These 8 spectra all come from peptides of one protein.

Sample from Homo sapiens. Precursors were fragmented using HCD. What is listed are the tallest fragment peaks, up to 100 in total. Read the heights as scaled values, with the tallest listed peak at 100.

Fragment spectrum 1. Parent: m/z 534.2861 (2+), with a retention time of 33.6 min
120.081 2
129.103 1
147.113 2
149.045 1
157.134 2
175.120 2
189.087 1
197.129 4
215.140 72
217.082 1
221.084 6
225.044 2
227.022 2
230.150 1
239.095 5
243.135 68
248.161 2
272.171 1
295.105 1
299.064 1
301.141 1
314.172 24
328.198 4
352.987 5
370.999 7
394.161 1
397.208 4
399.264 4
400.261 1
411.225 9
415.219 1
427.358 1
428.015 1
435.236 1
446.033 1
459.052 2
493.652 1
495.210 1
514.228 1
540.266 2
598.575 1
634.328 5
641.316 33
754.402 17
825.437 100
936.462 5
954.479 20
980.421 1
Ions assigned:
y1: 147.113
y2: 248.161
y3: 411.225
y4: 540.266
y5: 641.316
y6: 754.402
y7: 825.437
y8: 954.479
b2: 243.135
b3: 314.172
y1-H2O: 129.103
y2-H2O: 230.150
y8-H2O: 936.462
a2: 215.140
int TEY: 394.161
int EAIT: 415.219
int TEYT: 495.210
Putative peptide: IEAITEYTK
Posterior probability: 0.99
Also possible: -

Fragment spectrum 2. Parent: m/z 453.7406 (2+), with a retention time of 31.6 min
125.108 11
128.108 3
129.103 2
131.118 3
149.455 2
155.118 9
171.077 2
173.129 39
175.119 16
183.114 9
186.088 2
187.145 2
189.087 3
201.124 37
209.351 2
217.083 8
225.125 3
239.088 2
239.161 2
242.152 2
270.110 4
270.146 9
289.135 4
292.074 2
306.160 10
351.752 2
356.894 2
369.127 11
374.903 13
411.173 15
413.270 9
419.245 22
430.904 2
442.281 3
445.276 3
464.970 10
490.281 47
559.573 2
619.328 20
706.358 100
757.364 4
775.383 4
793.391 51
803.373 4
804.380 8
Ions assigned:
y1: 175.119
y2: 306.160
y3: 419.245
y4: 490.281
y5: 619.328
y6: 706.358
y7: 793.391
b2: 201.124
y2-NH3: 289.135
y7-H2O: 775.383
b2-H2O: 183.114
b3-H2O: 270.146
a2: 173.129
int SE-CO: 189.087
int SE: 217.083
Putative peptide: LSSEALMR
Posterior probability: 0.99
Also possible: -

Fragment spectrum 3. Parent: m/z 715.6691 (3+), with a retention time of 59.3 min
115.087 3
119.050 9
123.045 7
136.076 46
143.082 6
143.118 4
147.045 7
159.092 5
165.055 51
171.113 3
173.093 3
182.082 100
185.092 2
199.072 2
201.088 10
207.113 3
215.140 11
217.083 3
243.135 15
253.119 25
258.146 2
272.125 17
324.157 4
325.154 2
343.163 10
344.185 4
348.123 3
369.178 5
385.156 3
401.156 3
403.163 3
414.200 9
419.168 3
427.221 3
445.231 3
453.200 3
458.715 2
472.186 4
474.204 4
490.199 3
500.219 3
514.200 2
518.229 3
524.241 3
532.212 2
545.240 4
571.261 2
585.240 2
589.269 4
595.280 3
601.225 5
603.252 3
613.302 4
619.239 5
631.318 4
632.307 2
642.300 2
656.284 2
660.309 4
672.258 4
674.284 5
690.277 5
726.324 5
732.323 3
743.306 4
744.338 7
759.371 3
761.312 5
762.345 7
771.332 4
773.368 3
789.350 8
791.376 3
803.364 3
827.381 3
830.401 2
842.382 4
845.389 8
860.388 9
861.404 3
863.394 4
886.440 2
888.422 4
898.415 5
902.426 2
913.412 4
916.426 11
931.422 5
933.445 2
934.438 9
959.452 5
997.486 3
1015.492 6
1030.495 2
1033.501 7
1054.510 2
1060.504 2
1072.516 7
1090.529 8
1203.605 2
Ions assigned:
y1: 182.082
y2: 253.119
y3: 324.157
y4: 453.200
y5: 524.241
y6: 595.280
y7: 726.324
b2: 243.135
b3: 344.185
b4: 445.231
b5: 631.318
b6: 762.345
b7: 863.394
b8: 934.438
b9: 1033.501
b10: 1090.529
b11: 1203.605
b4-H2O: 427.221
b5-H2O: 613.302
b6-H2O: 744.338
b7-H2O: 845.389
b8-H2O: 916.426
b9-H2O: 1015.492
b10-H2O: 1072.516
a2: 215.140
int AA-CO: 115.087
int AA: 143.082
int AV-CO: 143.118
int AV: 171.113
int TA: 173.093
int SE-H2O: 199.072
int AE: 201.088
int SE: 217.083
int GLS: 258.146
int AAE: 272.125
int AAEA: 343.163
int SEM: 348.123
int EMAA: 403.163
int ETTW: 518.229
imm Y: 136.076
imm W: 159.092
Putative peptide: LETTWMTAVGLSEMAAEAAY
Posterior probability: 0.99
Also possible: -

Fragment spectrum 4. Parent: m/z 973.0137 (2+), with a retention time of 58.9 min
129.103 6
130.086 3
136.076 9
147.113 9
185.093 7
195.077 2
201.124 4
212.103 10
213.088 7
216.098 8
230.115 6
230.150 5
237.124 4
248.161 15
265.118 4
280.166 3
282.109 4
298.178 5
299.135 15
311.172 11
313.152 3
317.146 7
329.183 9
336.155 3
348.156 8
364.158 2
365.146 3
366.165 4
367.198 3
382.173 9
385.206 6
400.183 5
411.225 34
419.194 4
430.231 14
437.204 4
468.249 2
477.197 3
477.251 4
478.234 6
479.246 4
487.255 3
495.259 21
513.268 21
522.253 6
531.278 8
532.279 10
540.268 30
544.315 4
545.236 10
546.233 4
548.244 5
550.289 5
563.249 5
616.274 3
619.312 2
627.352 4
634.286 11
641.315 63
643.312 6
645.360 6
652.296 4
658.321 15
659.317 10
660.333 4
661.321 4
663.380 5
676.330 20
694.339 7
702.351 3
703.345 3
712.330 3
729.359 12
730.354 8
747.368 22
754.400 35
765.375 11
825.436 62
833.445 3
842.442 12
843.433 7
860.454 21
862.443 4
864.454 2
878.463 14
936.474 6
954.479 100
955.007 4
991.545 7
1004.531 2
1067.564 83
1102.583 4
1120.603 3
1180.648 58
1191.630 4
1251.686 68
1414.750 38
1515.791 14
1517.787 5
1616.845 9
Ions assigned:
y1: 147.113
y2: 248.161
y3: 411.225
y4: 540.268
y5: 641.315
y6: 754.400
y7: 825.436
y8: 954.479
y9: 1067.564
y10: 1180.648
y11: 1251.686
y12: 1414.750
y13: 1515.791
y14: 1616.845
b2: 201.124
b3: 329.183
b4: 430.231
b5: 531.278
b6: 694.339
b7: 765.375
b8: 878.463
b9: 991.545
b11: 1191.630
y1-H2O: 129.103
y1-NH3: 130.086
y2-H2O: 230.150
y4-H2O: 522.253
y8-H2O: 936.474
b3-H2O: 311.172
b5-H2O: 513.268
b6-H2O: 676.330
b7-H2O: 747.368
b8-H2O: 860.454
b10-H2O: 1102.583
b14-NH3: 1517.787
int QT-H2O: 212.103
int SQ: 216.098
int QT: 230.115
int TY-CO: 237.124
int TY: 265.118
int SQT-H2O: 299.135
int SQT: 317.146
int TYA: 336.155
int TTY-H2O: 348.156
int TTY: 366.165
int TTYA: 437.204
imm Y: 136.076
Putative peptide: LSQTTYALIEAITEYTK
Posterior probability: 0.99
Also possible: -

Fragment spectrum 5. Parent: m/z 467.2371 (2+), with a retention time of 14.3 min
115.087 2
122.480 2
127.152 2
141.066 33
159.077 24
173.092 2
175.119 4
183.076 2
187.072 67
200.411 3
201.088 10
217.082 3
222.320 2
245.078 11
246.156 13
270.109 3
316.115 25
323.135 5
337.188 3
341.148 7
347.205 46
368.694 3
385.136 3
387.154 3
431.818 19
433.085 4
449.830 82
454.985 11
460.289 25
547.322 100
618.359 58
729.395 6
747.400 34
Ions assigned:
y1: 175.119
y2: 246.156
y3: 347.205
y4: 460.289
y5: 547.322
y6: 618.359
y7: 747.400
b2: 187.072
b3: 316.115
b4: 387.154
y7-H2O: 729.395
a2: 159.077
int TA: 173.092
int Q[Deamidated]A: 201.088
int DQ[Deamidated]-CO: 217.082
int DQ[Deamidated]: 245.078
Putative peptide: ADQ[Deamidated]ASITAR
Posterior probability: 0.99
Also possible: -

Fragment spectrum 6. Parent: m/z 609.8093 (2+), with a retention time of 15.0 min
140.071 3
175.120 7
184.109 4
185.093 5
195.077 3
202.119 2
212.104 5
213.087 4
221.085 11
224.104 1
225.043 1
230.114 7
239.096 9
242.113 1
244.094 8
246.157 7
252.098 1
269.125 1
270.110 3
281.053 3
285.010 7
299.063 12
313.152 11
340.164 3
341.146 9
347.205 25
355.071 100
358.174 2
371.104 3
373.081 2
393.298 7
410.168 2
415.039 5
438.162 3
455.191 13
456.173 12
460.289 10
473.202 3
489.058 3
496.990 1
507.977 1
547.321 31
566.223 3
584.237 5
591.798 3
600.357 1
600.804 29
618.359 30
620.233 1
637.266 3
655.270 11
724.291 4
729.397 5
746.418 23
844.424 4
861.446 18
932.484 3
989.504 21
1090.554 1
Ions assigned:
y1: 175.120
y2: 246.157
y3: 347.205
y4: 460.289
y5: 547.321
y6: 618.359
y7: 746.418
y8: 861.446
y9: 932.484
y10: 989.504
y11: 1090.554
b2: 230.114
b4: 358.174
b5: 473.202
y7-NH3: 729.397
y8-NH3: 844.424
b2-H2O: 212.104
b2-NH3: 213.087
b3-H2O: 269.125
b3-NH3: 270.110
b4-H2O: 340.164
b4-NH3: 341.146
b5-H2O: 455.191
b5-NH3: 456.173
b6-NH3: 584.237
b7-NH3: 655.270
a2: 202.119
p-H2O(2+): 600.804
int DQ: 244.094
Putative peptide: QTGADQASITAR
Posterior probability: 0.99
Also possible: -

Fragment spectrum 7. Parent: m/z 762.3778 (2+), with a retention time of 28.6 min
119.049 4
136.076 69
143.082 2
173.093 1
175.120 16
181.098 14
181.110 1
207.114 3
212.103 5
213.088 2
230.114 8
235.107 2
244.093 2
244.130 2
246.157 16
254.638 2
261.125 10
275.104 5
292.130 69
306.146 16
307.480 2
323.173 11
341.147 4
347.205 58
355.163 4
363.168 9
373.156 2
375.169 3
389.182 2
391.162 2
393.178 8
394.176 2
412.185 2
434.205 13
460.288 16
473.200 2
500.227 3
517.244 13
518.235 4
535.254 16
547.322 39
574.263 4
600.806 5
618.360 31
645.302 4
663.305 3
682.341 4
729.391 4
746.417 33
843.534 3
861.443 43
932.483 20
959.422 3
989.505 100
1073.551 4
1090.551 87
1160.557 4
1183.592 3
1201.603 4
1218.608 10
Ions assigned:
y1: 175.120
y2: 246.157
y3: 347.205
y4: 460.288
y5: 547.322
y6: 618.360
y7: 746.417
y8: 861.443
y9: 932.483
y10: 989.505
y11: 1090.551
y12: 1218.608
b2: 143.082
b3: 306.146
b4: 434.205
b5: 535.254
y7-NH3: 729.391
y12-H2O(2+): 600.806
y13-H2O(2+): 682.341
b5-H2O: 517.244
b6-H2O: 574.263
b7-H2O: 645.302
b10-H2O: 959.422
int TA: 173.093
int AY-CO: 207.114
int QT-H2O: 212.103
int QT: 230.114
int AY: 235.107
int DQ: 244.093
int YQ: 292.130
int AYQ: 363.168
int YQT-H2O: 375.169
int YQT: 393.178
imm Y: 136.076
Putative peptide: AAYQTGADQASITAR
Posterior probability: 0.99
Also possible: -

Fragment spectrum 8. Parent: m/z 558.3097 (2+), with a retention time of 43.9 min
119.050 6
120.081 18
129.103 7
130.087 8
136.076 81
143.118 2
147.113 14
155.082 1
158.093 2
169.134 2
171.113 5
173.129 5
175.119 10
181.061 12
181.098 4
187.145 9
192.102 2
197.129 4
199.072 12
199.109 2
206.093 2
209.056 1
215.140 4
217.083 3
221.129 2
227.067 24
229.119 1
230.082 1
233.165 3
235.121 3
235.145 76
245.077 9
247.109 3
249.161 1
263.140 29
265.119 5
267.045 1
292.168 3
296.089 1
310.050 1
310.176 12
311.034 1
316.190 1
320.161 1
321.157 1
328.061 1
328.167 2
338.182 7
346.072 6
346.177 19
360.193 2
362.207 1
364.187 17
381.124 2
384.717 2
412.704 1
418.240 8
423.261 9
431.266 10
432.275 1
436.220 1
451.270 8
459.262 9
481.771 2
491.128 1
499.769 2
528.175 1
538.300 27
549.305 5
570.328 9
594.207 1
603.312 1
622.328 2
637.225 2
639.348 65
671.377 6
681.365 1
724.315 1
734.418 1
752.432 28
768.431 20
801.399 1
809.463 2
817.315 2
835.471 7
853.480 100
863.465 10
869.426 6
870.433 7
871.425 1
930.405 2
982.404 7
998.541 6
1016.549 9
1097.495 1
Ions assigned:
y1: 175.119
y2: 338.182
y3: 451.270
y4: 538.300
y5: 639.348
y6: 752.432
y7: 853.480
y8: 1016.549
b2: 263.140
b3: 364.187
y1-NH3: 158.093
y2-NH3: 321.157
y6-H2O: 734.418
y7-H2O: 835.471
y7-H2O(2+): 418.240
y8-H2O: 998.541
y8-H2O(2+): 499.769
b3-H2O: 346.177
b4-H2O: 459.262
a2: 235.145
p-H2O(2+): 549.305
int TL-CO: 187.145
int TL-H2O: 197.129
int TL: 215.140
int YT-H2O: 247.109
int YT: 265.119
int TLT: 316.190
imm Y: 136.076
Putative peptide: VYTLTSLYR
Posterior probability: 0.99
Also possible: -

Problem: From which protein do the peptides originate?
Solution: Diablo IAP-binding mitochondrial protein (DIABLO, Q9NR28).

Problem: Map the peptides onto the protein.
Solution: LSSEALMR (68-75), LSQTTYALIEAITEYTK (89-105), IEAITEYTK (97-105), VYTLTSLYR (107-115), LETTWMTAVGLSEMAAEAAY (153-172), AAYQTGADQASITAR (170-184), QTGADQASITAR (173-184), ADQASITAR (176-184).

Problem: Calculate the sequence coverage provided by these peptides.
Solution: 66 of 239 residues covered (28%).